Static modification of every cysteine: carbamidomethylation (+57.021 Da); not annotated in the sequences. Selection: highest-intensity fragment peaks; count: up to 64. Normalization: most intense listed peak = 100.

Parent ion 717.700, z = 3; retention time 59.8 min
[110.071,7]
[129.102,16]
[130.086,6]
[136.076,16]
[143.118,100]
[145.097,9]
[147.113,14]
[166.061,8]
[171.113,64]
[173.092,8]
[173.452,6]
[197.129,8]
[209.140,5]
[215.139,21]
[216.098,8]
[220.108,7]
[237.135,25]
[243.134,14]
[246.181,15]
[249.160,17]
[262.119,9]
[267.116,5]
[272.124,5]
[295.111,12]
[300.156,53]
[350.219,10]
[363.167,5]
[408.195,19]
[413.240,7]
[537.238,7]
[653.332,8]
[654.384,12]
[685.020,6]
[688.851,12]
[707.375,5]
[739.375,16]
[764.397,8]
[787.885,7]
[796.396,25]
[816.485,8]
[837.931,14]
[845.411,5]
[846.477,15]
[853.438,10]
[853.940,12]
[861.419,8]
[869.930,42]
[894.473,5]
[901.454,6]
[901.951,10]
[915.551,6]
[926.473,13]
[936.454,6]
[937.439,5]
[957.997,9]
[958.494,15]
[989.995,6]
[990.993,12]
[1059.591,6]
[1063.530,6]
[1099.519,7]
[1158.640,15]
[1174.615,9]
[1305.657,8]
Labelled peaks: y1 at 147.113 | y2 at 246.181 | y7 at 846.477 | y9 at 1059.591 | y10 at 1174.615 | y11 at 1305.657 | y11++ at 653.332 | y12++ at 688.851 | y13++ at 739.375 | y14++ at 796.396 | y15++ at 869.930 | y16++ at 926.473 | y17++ at 990.993 | b2 at 171.113 | b3 at 300.156 | b4 at 413.240 | y1-H2O at 129.102 | y1-NH3 at 130.086 | y6-CH4SO at 654.384 | y13-CH4SO++ at 707.375 | y14-CH4SO++ at 764.397 | y14-NH3++ at 787.885 | y15-CH4SO++ at 837.931 | y15-NH3++ at 861.419 | y16-CH4SO++ at 894.473 | a2 at 143.118 | internal TA-CO at 145.097 | internal TA at 173.092 | internal PV at 197.129 | internal IE-CO at 215.139 | internal NT at 216.098 | internal IE at 243.134 | internal FN at 262.119 | internal FNT at 363.167
Rank 1: GIEIFNTAMDNVKPVM(ox)EVK, near certain, 99%
Mods: oxidation on M16
Explained intensity: 67%
Bonds covered: 12 of 18
From protein: Small ribosomal subunit protein uS7 (rpsG, A0AA86AK67)
Observed mass: 2150.078 Da

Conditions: Species in the dataset: Sulfurospirillum multivorans and Sulfurospirillum cavolei NBRC 109482. Sample details: material: cells; extract: crude extract, short SDS gel cleanup. Enzyme used for proteolysis: trypsin. Acquisition: HCD on Orbitrap Fusion.